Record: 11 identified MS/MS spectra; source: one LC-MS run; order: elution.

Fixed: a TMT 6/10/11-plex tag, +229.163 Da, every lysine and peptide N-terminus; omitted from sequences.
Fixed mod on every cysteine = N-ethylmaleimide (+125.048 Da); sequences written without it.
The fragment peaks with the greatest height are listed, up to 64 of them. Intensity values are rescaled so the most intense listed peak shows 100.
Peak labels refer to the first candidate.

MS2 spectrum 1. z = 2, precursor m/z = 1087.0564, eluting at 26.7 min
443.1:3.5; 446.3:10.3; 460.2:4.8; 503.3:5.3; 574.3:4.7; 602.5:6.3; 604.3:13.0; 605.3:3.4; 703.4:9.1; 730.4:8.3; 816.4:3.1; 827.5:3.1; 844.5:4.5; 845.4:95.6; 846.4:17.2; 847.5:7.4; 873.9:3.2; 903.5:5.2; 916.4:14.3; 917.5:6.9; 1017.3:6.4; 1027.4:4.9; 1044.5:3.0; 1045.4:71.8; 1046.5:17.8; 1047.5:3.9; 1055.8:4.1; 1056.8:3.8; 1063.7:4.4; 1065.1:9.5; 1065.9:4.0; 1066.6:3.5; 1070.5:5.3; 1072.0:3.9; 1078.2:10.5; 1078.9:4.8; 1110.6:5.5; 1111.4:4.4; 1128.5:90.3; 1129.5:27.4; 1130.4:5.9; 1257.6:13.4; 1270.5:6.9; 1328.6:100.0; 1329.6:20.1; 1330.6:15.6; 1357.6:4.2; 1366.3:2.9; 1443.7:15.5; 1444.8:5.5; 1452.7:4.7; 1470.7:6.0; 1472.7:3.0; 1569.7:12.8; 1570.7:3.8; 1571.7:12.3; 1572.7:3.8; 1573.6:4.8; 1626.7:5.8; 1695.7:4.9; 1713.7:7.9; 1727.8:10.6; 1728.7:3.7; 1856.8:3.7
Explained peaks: 460.2 (y4); 604.3 (y6 +GS); 703.4 (y7 +V); 816.4 (y8 +L); 903.5 (y9 +S); 1128.5 (y11 +PQ); 1257.6 (y12 +E); 1328.6 (y13 +A); 1443.7 (y14 +D); 1571.7 (y15 +Q); 1727.8 (y17 +GV); 1856.8 (y18 +E); 446.3 (b2 +SE); 503.3 (b3 +G); 730.4 (b5 +VQ); 845.4 (b6 +D); 916.4 (b7 +A); 1045.4 (b8 +E); 1270.5 (b10 +PQ); 1357.6 (b11 +S); 1470.7 (b12 +L); 1569.7 (b13 +V); 1626.7 (b14 +G); 1713.7 (b15 +S); 1110.6 (y11-H2O); 1027.4 (b8-H2O); 1452.7 (b12-H2O); 1695.7 (b15-H2O); 574.3 (a4); 1017.3 (a8); 1078.2 (precursor-H2O^2+); 605.3 (y6 iso1); 846.4 (b6 iso1); 917.5 (b7 iso1); 1046.5 (b8 iso1); 1129.5 (y11 iso1); 1329.6 (y13 iso1); 1444.8 (y14 iso1); 1570.7 (b13 iso1); 1572.7 (y15 iso1); 1728.7 (y17 iso1)
Potential peptides:
1) SEGVQDAEPQSLVGSPSTR (firm)

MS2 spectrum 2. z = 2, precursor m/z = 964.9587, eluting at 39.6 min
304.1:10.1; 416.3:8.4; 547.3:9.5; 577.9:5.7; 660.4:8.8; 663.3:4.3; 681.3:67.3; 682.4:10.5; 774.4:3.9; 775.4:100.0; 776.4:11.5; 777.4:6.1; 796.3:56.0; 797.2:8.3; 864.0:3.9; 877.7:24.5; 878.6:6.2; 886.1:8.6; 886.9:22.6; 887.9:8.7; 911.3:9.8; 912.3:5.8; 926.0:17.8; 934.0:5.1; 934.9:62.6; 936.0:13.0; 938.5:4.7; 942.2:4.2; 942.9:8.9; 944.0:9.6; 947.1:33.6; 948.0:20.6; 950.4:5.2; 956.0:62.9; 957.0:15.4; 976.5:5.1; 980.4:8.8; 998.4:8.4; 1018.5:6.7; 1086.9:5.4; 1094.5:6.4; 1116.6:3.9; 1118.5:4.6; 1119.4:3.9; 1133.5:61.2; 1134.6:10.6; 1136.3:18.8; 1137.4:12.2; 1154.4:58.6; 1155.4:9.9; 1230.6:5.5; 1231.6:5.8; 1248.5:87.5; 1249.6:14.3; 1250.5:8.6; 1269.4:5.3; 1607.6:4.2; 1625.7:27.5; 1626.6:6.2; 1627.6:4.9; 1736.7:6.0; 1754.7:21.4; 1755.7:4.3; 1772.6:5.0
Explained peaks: 304.1 (y2 +ER); 681.3 (y5 +FTE); 796.3 (y6 +D); 911.3 (y7 +D); 1154.4 (y9 +SR); 577.9 (y9^2+); 1269.4 (y10 +D); 416.3 (b1 +W); 547.3 (b2 +M); 660.4 (b3 +I); 775.4 (b4 +D); 1018.5 (b6 +SR); 1133.5 (b7 +D); 1248.5 (b8 +D); 1625.7 (b11 +FTE); 1754.7 (b12 +E); 877.7 (b12^2+); 663.3 (y5-H2O); 1116.6 (b7-NH3); 1230.6 (b8-H2O); 1231.6 (b8-NH3); 1607.6 (b11-H2O); 1736.7 (b12-H2O); 956.0 (precursor-H2O^2+); 682.4 (y5 iso1); 776.4 (b4 iso1); 797.2 (y6 iso1); 912.3 (y7 iso1); 1134.6 (b7 iso1); 1155.4 (y9 iso1); 1249.6 (b8 iso1); 1626.6 (b11 iso1); 1755.7 (b12 iso1)
Potential peptides:
1) WMIDSRDDFTEER (firm)

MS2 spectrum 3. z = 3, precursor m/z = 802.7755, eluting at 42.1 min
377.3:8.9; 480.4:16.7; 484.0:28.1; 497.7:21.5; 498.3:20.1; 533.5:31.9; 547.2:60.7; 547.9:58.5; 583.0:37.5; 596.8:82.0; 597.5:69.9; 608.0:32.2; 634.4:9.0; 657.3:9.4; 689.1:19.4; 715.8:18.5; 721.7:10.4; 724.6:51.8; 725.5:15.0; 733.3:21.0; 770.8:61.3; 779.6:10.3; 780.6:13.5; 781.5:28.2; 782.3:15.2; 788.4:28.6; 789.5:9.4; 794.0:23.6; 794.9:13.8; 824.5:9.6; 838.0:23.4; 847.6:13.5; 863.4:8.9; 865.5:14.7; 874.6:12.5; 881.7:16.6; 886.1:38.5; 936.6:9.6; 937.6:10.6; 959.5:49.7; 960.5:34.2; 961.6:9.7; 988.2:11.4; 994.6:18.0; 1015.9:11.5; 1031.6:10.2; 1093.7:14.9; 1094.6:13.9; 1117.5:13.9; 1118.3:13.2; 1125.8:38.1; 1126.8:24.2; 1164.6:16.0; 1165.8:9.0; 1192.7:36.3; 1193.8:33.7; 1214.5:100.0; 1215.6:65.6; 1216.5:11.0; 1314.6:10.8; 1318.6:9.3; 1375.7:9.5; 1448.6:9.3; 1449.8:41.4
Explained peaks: 377.3 (y3 +TTR); 634.4 (y5 +QE); 733.3 (y6 +V); 959.5 (y8 +PE); 480.4 (y8^2+); 1117.5 (y10 +SA); 1214.5 (y11 +P); 608.0 (y11^2+); 657.3 (y12^2+ +V); 994.6 (b7); 497.7 (b7^2+); 1093.7 (b8 +V); 547.2 (b8^2+); 1192.7 (b9 +V); 596.8 (b9^2+); 689.1 (b11^2+ +PS); 724.6 (b12^2+ +A); 1015.9 (b17^2+); 960.5 (y8 iso1); 1193.8 (b9 iso1); 1215.6 (y11 iso1)
Potential peptides:
1) SRPPMPVVVPSAPEVQETTR (good)

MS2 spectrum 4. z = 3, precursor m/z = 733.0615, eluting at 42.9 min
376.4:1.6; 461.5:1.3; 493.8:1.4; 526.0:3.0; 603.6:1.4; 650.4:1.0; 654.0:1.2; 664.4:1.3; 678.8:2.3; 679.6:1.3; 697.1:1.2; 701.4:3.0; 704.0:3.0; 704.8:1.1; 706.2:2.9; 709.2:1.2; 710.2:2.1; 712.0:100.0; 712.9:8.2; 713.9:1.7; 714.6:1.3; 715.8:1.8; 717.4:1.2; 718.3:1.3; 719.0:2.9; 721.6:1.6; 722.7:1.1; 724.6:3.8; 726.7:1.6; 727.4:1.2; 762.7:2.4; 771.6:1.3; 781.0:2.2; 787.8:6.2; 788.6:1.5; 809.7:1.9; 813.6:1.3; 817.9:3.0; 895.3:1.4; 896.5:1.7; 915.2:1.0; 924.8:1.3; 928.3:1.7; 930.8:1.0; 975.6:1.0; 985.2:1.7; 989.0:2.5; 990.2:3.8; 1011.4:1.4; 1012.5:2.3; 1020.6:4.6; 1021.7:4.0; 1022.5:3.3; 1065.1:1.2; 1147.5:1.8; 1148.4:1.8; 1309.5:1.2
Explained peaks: 526.0 (y6^2+)
Potential peptides:
1) LTELSMQDEELM[Oxidation]KR (good)

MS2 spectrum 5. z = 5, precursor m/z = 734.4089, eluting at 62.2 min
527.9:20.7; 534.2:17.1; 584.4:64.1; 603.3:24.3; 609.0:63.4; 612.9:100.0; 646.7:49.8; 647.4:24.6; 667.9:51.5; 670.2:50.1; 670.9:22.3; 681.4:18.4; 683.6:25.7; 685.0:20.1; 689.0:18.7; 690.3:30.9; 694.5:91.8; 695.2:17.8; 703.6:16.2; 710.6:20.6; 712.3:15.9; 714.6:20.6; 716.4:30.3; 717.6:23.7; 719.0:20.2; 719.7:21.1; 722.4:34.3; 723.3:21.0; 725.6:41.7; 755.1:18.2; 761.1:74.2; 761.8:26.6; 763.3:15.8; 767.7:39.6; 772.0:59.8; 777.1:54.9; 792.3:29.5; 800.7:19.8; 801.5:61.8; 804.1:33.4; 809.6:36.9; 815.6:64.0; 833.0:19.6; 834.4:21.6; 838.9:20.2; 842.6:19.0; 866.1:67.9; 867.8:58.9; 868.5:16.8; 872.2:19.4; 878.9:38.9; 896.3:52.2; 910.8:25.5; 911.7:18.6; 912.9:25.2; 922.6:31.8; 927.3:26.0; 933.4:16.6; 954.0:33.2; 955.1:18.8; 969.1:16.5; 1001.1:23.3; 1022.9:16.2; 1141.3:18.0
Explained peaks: 866.1 (y13^2+); 922.6 (y14^2+ +I); 954.0 (y21^3+); 584.4 (b4); 681.4 (b5 +P); 809.6 (b6 +Q); 1141.3 (b17^2+)
Potential peptides:
1) VLAAPQEESNAQKIEDVYGLNGQIEHK (firm)

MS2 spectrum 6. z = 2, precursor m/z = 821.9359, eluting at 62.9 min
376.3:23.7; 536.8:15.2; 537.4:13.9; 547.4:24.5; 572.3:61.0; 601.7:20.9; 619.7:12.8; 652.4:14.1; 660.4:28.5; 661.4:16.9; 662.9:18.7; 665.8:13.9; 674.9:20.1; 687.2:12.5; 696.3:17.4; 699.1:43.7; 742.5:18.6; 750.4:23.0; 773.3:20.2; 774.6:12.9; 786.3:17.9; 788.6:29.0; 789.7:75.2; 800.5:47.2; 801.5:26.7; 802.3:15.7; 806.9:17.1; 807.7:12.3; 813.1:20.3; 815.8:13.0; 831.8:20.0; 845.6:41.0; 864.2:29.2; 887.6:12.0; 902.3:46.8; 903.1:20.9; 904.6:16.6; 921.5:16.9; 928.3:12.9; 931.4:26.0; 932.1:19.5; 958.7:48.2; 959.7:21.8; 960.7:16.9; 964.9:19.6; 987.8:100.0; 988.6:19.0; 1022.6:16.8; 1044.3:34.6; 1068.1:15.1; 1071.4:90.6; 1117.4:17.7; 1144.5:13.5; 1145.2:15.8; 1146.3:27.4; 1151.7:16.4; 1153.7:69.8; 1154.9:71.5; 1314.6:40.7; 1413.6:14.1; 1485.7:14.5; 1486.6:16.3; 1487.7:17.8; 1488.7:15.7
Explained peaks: 958.7 (y7); 1071.4 (y8 +L); 1314.6 (y11 +GAD); 572.3 (b4); 786.3 (b6 +LT); 1022.6 (b8 +HV); 1151.7 (b9-H2O); 813.1 (precursor-H2O^2+); 959.7 (y7 iso1)
Potential peptides:
1) VGADLTHVFCAR (firm)

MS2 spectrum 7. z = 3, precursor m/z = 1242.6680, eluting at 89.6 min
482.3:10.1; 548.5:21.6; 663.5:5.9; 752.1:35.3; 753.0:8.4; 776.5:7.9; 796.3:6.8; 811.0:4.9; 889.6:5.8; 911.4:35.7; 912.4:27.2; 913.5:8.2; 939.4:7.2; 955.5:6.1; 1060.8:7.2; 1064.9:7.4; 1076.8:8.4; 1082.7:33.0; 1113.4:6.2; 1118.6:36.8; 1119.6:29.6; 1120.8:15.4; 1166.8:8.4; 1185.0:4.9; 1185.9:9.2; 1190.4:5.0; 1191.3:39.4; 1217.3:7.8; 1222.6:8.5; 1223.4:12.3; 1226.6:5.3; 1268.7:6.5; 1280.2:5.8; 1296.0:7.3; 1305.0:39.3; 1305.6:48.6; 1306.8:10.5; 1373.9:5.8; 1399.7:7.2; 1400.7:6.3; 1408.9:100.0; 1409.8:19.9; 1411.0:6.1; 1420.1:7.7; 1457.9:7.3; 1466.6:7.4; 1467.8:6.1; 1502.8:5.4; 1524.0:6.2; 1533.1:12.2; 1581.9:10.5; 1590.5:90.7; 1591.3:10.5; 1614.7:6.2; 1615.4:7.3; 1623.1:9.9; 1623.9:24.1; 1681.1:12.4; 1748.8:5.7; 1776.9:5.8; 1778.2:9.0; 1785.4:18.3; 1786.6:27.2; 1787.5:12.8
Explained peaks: 548.5 (y3 +TAK); 663.5 (y4 +D); 776.5 (y5 +L); 889.6 (y6 +I); 1118.6 (y9 +ASA); 1502.8 (y12 +RLD); 752.1 (y12^2+); 1222.6 (y18^2+); 939.4 (y21^3+ +AWN); 1623.1 (y25^2+); 1082.7 (y25^3+); 482.3 (b2 +HD); 796.3 (b5 +NAE); 911.4 (b6 +D); 1305.0 (b18^2+); 1119.6 (y9 iso1)
Potential peptides:
1) HDNAEDAWNLKQEVDRLDASAILDTAK (good)

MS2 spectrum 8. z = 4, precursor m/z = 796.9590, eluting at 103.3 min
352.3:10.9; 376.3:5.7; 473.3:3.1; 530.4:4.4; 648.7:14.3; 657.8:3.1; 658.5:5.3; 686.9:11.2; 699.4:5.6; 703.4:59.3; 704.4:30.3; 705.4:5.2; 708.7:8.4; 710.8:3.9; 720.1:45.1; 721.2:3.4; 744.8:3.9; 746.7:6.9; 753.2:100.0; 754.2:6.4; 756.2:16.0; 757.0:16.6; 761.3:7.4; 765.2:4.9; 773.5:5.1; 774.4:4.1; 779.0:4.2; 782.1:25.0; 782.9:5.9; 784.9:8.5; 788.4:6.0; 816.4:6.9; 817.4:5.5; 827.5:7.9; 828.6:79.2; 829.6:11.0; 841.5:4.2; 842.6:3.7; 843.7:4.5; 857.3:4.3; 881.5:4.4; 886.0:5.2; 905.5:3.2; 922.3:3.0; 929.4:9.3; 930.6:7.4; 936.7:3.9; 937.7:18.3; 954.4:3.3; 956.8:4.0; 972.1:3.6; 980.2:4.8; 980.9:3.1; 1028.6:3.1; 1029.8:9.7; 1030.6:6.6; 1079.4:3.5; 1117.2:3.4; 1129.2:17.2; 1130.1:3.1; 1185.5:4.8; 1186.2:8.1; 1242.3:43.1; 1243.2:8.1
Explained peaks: 376.3 (y1 +K); 703.4 (y4 +PET); 352.3 (y4^2+); 816.4 (y5 +L); 929.4 (y6 +I); 1028.6 (y7 +V); 828.6 (y11^2+); 773.5 (b5); 708.7 (b11^2+); 972.1 (b14^2+ +LGK); 1029.8 (b15^2+ +D); 784.9 (b13-H2O^2+ or b13-NH3^2+); 704.4 (y4 iso1)
Potential peptides:
1) DMSPLPESEVTLGKDVVILPETK (firm)

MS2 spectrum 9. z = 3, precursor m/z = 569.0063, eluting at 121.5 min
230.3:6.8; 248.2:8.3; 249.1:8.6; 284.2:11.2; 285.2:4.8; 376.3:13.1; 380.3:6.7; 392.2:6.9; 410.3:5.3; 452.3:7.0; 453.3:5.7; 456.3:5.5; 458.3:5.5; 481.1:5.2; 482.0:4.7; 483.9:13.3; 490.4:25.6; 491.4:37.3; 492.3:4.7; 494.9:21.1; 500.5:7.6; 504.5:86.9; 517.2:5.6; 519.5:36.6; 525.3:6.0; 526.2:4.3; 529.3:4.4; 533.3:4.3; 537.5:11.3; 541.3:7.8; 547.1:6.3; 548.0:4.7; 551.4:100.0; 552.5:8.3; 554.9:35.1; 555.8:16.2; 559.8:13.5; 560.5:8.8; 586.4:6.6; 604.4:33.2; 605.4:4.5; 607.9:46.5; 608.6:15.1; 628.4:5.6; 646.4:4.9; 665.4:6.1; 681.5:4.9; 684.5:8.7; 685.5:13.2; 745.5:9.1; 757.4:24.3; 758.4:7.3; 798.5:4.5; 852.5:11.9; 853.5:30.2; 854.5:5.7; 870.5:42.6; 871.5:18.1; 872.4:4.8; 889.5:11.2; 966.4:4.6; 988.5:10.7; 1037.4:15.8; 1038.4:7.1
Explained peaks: 376.3 (y1 +K); 491.4 (y2 +D); 604.4 (y3 +L); 533.3 (b3 +MAT); 646.4 (b4 +L); 745.5 (b5 +V); 988.5 (b7 +QD); 494.9 (b7^2+); 551.4 (b8^2+ +I); 607.9 (b9^2+ +L); 665.4 (b10^2+ +D); 586.4 (y3-H2O); 492.3 (y2 iso1); 605.4 (y3 iso1)
Potential peptides:
1) MATLVQDILDK (good)

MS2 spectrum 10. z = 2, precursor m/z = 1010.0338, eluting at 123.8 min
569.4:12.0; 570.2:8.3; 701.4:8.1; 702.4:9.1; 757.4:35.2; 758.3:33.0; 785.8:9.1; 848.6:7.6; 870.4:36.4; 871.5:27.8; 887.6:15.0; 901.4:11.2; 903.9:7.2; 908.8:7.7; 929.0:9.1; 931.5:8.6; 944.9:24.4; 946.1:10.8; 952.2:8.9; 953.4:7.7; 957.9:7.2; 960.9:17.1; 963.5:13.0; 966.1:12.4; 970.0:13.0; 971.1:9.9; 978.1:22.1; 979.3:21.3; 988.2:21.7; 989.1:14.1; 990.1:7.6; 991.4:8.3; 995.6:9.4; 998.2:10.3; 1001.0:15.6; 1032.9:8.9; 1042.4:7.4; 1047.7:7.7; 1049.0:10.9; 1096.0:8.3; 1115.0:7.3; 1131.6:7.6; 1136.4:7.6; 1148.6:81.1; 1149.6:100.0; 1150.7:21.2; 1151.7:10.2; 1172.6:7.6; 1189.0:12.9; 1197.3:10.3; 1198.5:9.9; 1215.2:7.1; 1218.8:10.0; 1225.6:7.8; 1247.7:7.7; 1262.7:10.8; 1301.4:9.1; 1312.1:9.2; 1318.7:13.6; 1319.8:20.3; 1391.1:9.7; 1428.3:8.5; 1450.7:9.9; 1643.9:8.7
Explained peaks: 1131.6 (b9); 1643.9 (b15); 870.4 (y7-H2O); 1318.7 (y12-NH3); 1001.0 (precursor-H2O^2+)
Potential peptides:
1) NIINSSEGSSSGSGHK (good)

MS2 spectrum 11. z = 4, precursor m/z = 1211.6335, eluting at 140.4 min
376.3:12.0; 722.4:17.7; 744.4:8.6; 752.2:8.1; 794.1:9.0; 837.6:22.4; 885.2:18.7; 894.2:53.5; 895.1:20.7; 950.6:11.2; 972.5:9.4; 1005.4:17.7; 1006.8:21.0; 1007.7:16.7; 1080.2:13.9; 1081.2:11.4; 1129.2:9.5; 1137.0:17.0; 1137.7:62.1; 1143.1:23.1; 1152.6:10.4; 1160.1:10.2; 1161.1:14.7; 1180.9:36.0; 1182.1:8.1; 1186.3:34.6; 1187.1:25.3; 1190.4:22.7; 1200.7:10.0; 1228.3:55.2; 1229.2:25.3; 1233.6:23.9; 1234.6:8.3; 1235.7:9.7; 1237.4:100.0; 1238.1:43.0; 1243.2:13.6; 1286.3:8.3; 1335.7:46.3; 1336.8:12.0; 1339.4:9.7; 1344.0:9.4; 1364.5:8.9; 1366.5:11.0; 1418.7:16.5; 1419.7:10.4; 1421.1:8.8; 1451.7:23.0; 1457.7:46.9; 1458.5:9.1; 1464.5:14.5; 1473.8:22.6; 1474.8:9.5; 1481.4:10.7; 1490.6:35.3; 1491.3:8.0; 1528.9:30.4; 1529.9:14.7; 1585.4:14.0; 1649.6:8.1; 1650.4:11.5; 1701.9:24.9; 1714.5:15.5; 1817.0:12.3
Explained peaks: 376.3 (y1 +K); 1005.4 (y6); 1233.6 (y8 +DI); 1418.7 (y10 +GQ); 1137.7 (y18^2+); 1186.3 (y19^2+ +P); 1473.8 (b9); 794.1 (b10^2+ +L); 837.6 (b11^2+ +S); 894.2 (b12^2+ +L); 1180.9 (b17^2+); 1237.4 (b18^2+ +L); 1585.4 (b25^2+); 1649.6 (b26^2+ +Q); 1228.3 (b18-H2O^2+); 1234.6 (y8 iso1); 1419.7 (y10 iso1); 1474.8 (b9 iso1)
Potential peptides:
1) DLDQDGDKQLSLPEFISLPVGTVENQQGQDIDDNWVK (good)

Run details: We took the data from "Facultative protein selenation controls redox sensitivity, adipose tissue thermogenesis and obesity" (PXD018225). The biological source of the sample is Mus musculus. Proteolysis: trypsin. Instrument used: LTQ Orbitrap Velos. Fragmentation used: CID. Fragment tolerance: 0.5 m/z.